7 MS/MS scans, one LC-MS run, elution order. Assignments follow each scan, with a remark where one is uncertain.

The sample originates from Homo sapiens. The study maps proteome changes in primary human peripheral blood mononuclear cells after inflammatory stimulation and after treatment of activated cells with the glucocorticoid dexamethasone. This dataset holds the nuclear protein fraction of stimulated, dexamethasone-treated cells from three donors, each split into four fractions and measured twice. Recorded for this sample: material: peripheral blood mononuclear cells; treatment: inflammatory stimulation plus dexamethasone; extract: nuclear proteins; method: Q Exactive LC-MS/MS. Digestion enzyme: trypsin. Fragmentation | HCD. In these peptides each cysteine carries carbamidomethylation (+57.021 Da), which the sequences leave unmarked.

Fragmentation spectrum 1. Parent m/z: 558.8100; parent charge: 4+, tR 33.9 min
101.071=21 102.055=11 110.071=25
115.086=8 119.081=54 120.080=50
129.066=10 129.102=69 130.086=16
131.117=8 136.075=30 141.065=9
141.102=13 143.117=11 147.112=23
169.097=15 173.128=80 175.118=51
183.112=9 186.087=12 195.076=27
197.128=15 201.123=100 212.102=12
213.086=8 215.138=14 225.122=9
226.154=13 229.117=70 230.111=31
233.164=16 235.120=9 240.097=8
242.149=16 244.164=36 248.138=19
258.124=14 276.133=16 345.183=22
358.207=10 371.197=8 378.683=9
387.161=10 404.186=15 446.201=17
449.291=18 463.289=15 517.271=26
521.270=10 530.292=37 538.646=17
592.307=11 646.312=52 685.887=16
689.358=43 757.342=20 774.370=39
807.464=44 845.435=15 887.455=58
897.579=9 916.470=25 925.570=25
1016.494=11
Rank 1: TQQ[Deamidated]FIPVKRPIPHPAYNPK
Reliability: 65%
Other candidates: TQQFIPVKRPIPHPAYNPK via the M+1 peak (prob. 25%)
Observed mass: 2231.211 Da
Ion assignments for the leading candidate:
129.102,y1-H2O
120.080,immonium F
807.464,y14^2
689.358,y6
244.164,y2
230.111,b2
136.075,immonium Y
110.071,immonium H
147.112,y1
345.183,y6^2
101.071,immonium Q
446.201,PAYN internal
538.646,y14^3
130.086,y1-NH3
226.154,y2-H2O
212.102,b2-H2O
592.307,y5
358.207,y3
521.270,y4
213.086,b2-NH3

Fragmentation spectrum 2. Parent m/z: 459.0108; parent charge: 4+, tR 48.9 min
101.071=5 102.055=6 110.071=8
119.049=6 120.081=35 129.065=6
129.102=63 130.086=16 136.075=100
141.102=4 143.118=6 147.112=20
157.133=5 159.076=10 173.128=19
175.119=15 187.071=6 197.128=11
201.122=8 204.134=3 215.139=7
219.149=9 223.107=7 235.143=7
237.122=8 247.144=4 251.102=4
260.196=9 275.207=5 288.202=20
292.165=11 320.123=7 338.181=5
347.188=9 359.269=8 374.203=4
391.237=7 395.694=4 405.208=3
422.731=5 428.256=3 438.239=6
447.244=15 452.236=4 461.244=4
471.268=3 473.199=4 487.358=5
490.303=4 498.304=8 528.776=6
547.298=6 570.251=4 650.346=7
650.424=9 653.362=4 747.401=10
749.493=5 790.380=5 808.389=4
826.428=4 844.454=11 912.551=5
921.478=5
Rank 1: GRKESYSIYVYKVLK
Reliability: 99%
Other candidates: none found
Observed mass: 1832.014 Da
Ion assignments:
136.075,immonium Y
129.102,y1-H2O
147.112,y1
130.086,y1-NH3
650.424,y5
260.196,y2
359.269,y3
102.055,immonium E
749.493,y6
912.551,y7
487.358,y4
790.380,b7-H2O
921.478,b8
461.244,b8^2
395.694,b7-H2O^2
452.236,b8-H2O^2
808.389,b7
490.303,VYKV internal
471.268,b4

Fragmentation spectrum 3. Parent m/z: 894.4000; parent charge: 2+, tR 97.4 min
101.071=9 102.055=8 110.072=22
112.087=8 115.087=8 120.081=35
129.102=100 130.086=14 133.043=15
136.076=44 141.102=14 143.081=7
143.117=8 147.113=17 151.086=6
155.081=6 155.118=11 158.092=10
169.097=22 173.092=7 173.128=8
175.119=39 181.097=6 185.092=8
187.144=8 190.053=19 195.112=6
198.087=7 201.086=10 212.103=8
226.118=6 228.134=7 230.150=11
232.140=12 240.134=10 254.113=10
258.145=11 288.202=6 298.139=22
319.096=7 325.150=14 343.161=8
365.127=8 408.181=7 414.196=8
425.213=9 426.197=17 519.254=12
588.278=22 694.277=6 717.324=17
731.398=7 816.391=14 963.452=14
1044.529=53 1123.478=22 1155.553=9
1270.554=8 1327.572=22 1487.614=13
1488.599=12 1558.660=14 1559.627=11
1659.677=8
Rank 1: KTACGFCFVEYYSR
Reliability: 99%
Other candidates: none found
Observed mass: 1786.785 Da
Ion assignments:
136.076,immonium Y
175.119,y1
120.081,immonium F
588.278,y4
1123.478,y8
1327.572,y10
717.324,y5
133.043,immonium C(cam)
1558.660,y12
816.391,y6
963.452,y7
1487.614,y11
230.150,b2
158.092,y1-NH3
425.213,y3
1270.554,y9
365.127,CGF internal
102.055,immonium E
1659.677,y13
112.087,immonium R-NH3
408.181,y3-NH3

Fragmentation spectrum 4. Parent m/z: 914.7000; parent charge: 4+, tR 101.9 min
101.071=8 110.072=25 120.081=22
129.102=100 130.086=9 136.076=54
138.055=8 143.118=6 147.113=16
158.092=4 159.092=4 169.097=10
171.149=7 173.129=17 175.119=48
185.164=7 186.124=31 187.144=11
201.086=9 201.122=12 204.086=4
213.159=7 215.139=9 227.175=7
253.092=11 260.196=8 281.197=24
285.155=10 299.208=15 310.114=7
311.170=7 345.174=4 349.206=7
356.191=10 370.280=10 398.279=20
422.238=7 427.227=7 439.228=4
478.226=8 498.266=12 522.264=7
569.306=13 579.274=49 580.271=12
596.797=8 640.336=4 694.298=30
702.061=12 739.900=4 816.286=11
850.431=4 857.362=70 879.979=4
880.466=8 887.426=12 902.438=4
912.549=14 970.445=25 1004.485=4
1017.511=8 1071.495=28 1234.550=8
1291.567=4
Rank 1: GKLVVGHDLKHDFQALKEDM[Oxidation]SGYTIYDTSTDR
Reliability: 90%
Other candidates: none found
Observed mass: 3654.771 Da
Ion assignments:
857.362,y7
136.076,immonium Y
579.274,y5
175.119,y1
186.124,b2
694.298,y6
1071.495,y9
970.445,y8
110.072,immonium H
281.197,b3-H2O
120.081,immonium F
398.279,b4
299.208,b3
187.144,TI-CO internal
253.092,HD internal
370.280,a4
169.097,b2-NH3
215.139,TI internal
1234.550,y10
101.071,immonium Q
478.226,y4
185.164,LV-CO internal
310.114,GHD internal
213.159,LV internal
879.979,b16^2
158.092,y1-NH3
1291.567,y11

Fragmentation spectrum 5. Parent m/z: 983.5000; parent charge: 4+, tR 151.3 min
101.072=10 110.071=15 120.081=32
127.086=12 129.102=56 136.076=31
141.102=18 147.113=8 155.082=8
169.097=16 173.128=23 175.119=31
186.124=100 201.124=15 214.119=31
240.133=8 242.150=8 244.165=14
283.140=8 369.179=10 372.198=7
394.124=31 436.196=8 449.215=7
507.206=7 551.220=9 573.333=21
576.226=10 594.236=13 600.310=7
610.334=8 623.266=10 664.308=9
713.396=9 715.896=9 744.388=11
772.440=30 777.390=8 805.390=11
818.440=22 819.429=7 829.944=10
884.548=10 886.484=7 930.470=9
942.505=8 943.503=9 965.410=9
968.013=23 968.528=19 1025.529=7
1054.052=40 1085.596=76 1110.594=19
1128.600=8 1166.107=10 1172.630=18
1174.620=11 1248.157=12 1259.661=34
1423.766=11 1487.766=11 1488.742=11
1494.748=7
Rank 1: KGTDDSM[Oxidation]TLQSQKFQIGDYLDIAITPPNRAPPPSGR
Reliability: 90%
Other candidates: none found
Observed mass: 3929.971 Da
Ion assignments:
186.124,b2
1054.052,y20^2
120.081,immonium F
175.119,y1
136.076,immonium Y
772.440,y15^2
968.013,y18^2
1110.594,y21^2
169.097,b2-NH3
1248.157,y23^2
1174.620,y22^2
101.072,immonium Q
1166.107,y22-NH3^2
829.944,y16^2
965.410,b9
715.896,y14^2
610.334,y6
1128.600,y11-NH3
886.484,y17^2
507.206,DYLD internal
1025.529,y19^2

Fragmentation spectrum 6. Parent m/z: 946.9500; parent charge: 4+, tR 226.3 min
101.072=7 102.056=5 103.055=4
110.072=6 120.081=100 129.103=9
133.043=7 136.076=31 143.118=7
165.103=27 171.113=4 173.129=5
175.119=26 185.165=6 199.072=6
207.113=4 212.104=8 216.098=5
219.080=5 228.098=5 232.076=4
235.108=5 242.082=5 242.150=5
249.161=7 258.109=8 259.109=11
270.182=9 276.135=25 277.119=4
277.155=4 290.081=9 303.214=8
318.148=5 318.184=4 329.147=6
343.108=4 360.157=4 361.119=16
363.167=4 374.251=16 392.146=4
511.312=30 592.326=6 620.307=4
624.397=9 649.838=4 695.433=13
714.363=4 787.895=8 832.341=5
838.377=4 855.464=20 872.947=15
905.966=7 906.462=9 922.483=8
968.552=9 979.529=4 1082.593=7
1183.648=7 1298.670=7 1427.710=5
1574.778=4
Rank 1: [Acetyl]-FQSSAVMALQEACEAYLVGLFEDTNLCAIHAKR
Reliability: 90%
Other candidates: none found
Observed mass: 3783.771 Da
Ion assignments:
120.081,immonium F
136.076,immonium Y
511.312,y4
175.119,y1
855.464,y7
374.251,y3
361.119,EAC internal
872.947,y15^2
695.433,y6
259.109,FE-H2O internal
624.397,y5
270.182,LVG internal
968.552,y8
290.081,CE internal
303.214,y2
922.483,y16^2
787.895,y13^2
258.109,QE internal
133.043,immonium C(cam)
1298.670,y11
249.161,YL-CO internal
1183.648,y10
101.072,immonium Q
143.118,AV-CO internal
1082.593,y9
329.147,QEA internal
592.326,y10^2
110.072,immonium H
1427.710,y12
235.108,AY internal
242.150,LQ internal
102.056,immonium E
318.148,b2
216.098,QS internal
277.119,FE internal
318.184,GLF internal
392.146,FED internal
714.363,y12^2
1574.778,y13
207.113,AY-CO internal
171.113,AV internal
232.076,AC internal
277.155,YL internal
343.108,EAC-H2O internal
649.838,y11^2

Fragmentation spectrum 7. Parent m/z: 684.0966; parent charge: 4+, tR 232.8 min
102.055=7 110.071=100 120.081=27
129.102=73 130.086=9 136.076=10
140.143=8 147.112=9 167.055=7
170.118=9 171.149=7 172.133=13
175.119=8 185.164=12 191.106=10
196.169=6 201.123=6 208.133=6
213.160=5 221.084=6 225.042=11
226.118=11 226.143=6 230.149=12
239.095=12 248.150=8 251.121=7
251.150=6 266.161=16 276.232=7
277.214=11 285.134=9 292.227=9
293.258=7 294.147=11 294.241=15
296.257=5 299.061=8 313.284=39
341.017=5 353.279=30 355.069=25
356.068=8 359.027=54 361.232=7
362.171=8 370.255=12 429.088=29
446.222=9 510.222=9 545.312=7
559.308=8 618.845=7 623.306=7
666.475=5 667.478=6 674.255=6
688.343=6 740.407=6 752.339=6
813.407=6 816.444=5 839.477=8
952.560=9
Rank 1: HKLVDFVIHFMEEIDKEISEM[Oxidation]K
Reliability: 99%
Other candidates: none found
Observed mass: 2732.357 Da
Ion assignments:
110.071,immonium H
129.102,y1-H2O
120.081,immonium F
266.161,b2
230.149,y2-CH4SO
294.147,y2
510.222,y4
147.112,y1
952.560,b8
130.086,y1-NH3
446.222,y4-CH4SO
559.308,y5-CH4SO
839.477,b7
248.150,b2-H2O
362.171,VDF internal
361.232,b3-H2O
102.055,immonium E
623.306,y5
545.312,b9^2
618.845,b10^2
752.339,y6
740.407,b6
813.407,b13^2
816.444,y7-CH4SO